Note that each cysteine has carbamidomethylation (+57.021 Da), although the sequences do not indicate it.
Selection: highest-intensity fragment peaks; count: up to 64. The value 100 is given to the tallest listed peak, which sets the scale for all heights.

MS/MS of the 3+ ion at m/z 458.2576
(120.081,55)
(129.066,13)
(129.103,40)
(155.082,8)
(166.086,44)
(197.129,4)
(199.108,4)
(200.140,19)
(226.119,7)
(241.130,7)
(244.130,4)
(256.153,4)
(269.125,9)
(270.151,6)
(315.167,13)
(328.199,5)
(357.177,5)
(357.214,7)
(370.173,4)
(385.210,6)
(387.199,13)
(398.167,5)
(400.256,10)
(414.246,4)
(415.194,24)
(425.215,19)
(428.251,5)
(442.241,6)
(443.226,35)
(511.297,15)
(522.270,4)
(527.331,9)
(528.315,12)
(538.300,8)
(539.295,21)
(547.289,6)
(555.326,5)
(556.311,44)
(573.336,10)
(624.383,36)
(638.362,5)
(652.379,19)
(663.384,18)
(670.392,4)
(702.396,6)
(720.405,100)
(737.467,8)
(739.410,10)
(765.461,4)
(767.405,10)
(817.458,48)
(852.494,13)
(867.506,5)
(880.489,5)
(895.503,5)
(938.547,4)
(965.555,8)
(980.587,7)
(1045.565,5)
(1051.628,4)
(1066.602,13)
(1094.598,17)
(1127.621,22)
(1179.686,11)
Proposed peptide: GAAKDLPGVRELF
Conf.: confident
Mods: none; Elemental formula: C62H101N17O18; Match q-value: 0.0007; From protein: Protein isy-1 (isy-1, Q20716); Precursor neutral mass: 1371.751 Da; Stretches of unproven order: G1-A2, A3-K4, V9-R10
Identified fragments: Imm-F 120.081, b2 129.066, PG internal 155.082, y1 166.086, AK internal 200.140, KD internal 244.130, AKD internal 315.167, b4 328.199, KDL internal 357.214, b5-H2O 425.215, AKDL internal 428.251, GVRE internal 442.241, b5 443.226, a6 528.315, b6-H2O 538.300, PGVRE internal 539.295, y4-NH3 547.289, b6 556.311, PGVREL internal 652.379, y5 663.384, y6-H2O 702.396, y6 720.405, y7 817.458, b10 965.555, y9 1045.565, a11 1066.602, b11 1094.598

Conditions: Biological source: Caenorhabditis elegans. Sample details: strain: syp-4::ha(ie29); gfp::cosa-1(meIs8); genotype: HA-tagged SYP-4, GFP-tagged COSA-1; material: meiotic nuclei from germline; time: young adult (48 hours after L1); medium: peptone-enriched nematode growth medium with E. coli OP50; treatment: bait: anti-HA antibody (SYP-4::HA); extract: anti-HA immunoprecipitation, in-gel digestion. Protease for the digest: chymotrypsin.